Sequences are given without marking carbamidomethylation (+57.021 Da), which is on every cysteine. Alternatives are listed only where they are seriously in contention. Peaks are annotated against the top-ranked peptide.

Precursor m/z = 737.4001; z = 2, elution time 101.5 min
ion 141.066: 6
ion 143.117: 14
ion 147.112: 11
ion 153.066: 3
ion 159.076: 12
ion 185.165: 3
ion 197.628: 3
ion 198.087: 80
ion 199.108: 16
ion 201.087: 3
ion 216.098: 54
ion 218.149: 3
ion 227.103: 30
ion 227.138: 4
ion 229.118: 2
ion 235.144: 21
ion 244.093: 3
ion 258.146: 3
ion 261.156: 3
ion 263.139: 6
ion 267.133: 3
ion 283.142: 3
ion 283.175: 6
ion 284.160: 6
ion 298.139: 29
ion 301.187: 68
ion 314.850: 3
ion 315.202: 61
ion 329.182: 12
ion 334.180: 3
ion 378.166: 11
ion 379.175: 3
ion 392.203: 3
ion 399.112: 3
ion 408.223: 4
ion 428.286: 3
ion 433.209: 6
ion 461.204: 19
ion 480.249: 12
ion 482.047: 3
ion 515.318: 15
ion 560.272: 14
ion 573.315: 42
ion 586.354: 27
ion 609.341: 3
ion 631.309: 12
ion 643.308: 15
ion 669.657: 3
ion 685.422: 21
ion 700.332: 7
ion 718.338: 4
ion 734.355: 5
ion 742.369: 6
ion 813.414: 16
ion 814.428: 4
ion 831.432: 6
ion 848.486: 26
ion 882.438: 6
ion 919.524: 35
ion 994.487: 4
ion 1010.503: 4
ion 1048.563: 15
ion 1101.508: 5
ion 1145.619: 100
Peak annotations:
* 141.066 = b2-18
* 147.112 = y1
* 159.076 = b2
* 198.087 = b3-18
* 199.108 = internal PE-28
* 201.087 = internal EA
* 216.098 = b3
* 218.149 = y2
* 227.103 = internal PE
* 235.144 = internal YV-28
* 258.146 = internal SGL
* 263.139 = internal YV
* 298.139 = internal PEA
* 301.187 = a4
* 315.202 = y3
* 329.182 = b4
* 408.223 = b5-18
* 428.286 = y4
* 461.204 = internal PEAY
* 515.318 = y5
* 560.272 = internal PEAYV
* 573.315 = y11^2
* 586.354 = y6
* 631.309 = internal PEAYVA
* 685.422 = y7
* 848.486 = y8
* 919.524 = y9
* 1048.563 = y10
* 1145.619 = y11
Candidate peptides:
#1 ASGLPEAYVASLPAK: almost certain
Elemental formula: C67H108N16O21 | Theoretical neutral mass: 1472.7875 Da | Protein: Gamma-glutamylcyclotransferase (B9G79_12025, A0A1Z3N9T7) | Location: 158-172 | Species: Bdellovibrio bacteriovorus | Precursor neutral mass: 1472.786 Da

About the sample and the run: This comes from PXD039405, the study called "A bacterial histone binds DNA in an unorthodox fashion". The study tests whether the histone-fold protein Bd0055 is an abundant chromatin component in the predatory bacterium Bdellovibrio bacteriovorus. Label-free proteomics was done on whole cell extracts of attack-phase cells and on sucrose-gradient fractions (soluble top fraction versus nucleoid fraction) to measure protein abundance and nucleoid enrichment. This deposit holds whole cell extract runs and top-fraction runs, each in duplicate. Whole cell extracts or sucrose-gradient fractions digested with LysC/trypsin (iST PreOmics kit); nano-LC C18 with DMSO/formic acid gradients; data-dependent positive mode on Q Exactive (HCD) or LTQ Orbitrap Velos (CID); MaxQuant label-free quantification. Digested with trypsin. Fragmentation = HCD.